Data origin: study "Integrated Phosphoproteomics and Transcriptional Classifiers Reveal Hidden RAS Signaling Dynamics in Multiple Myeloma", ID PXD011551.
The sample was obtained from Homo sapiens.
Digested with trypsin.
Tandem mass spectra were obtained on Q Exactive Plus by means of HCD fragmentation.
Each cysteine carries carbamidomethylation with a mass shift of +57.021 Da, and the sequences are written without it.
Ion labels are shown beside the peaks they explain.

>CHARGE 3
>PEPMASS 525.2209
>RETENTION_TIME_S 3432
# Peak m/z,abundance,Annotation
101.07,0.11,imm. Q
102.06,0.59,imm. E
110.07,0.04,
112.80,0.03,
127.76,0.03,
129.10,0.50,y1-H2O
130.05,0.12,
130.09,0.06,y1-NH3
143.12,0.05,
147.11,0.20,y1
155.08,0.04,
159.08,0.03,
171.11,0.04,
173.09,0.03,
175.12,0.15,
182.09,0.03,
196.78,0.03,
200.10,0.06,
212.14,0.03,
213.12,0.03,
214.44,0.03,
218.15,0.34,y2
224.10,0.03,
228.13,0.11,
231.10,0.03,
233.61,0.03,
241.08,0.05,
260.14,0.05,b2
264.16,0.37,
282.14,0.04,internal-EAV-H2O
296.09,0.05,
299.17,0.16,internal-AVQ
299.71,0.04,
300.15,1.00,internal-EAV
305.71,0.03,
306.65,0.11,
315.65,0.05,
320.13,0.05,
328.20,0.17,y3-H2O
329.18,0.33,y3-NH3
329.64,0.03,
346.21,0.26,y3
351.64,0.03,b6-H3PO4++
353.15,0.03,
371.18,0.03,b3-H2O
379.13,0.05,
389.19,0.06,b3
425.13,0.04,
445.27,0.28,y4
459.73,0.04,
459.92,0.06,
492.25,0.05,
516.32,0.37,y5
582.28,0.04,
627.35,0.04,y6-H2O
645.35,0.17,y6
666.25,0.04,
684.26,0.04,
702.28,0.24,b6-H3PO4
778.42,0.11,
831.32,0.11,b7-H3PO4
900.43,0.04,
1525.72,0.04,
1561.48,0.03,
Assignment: KMEES(+79.97)DEEAVQAK
How sure: 99%
Mods: phosphorylation on S5 | Elemental formula: C60H101N16O29PS | Mass error: +1.9 ppm | Explained intensity: 69% | Bond coverage: 8 of 12 | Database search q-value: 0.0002 | Species: Homo sapiens | Measured neutral mass: 1572.641 Da